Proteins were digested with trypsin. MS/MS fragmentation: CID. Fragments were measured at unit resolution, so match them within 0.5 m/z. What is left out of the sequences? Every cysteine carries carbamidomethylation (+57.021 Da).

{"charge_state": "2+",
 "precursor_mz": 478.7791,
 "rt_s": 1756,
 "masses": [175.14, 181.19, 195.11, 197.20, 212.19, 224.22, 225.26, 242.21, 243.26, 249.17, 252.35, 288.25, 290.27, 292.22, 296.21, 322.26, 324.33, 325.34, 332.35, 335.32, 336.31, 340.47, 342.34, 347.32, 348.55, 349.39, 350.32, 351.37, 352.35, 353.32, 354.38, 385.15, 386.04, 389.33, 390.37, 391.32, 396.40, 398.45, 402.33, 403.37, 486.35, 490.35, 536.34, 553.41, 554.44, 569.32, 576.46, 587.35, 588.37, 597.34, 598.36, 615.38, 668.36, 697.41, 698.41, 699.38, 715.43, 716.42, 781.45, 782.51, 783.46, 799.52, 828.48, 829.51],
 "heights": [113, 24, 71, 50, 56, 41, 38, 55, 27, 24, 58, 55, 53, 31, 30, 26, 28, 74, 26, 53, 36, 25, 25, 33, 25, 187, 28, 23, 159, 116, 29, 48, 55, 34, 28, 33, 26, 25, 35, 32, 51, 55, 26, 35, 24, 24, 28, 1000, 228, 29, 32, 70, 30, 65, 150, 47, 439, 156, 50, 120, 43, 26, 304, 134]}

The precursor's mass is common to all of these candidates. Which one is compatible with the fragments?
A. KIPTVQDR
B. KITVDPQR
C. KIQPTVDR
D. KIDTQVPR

C, which is KIQPTVDR.

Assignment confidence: 99%
Peak assignments: 175.14: y1; 224.22: b2-H2O; 242.21: b2; 290.27: y2; 342.34: a3; 349.39: y6-H2O++; 352.35: b3-H2O; 389.33: y3; 490.35: y4; 569.32: y5-H2O; 587.35: y5; 588.37: y5 M+1; 697.41: y6-H2O; 698.41: y6-NH3; 699.38: y6-NH3 M+1; 715.43: y6; 716.42: y6 M+1; 782.51: b7; 783.46: b7 M+1; 828.48: y7; 829.51: y7 M+1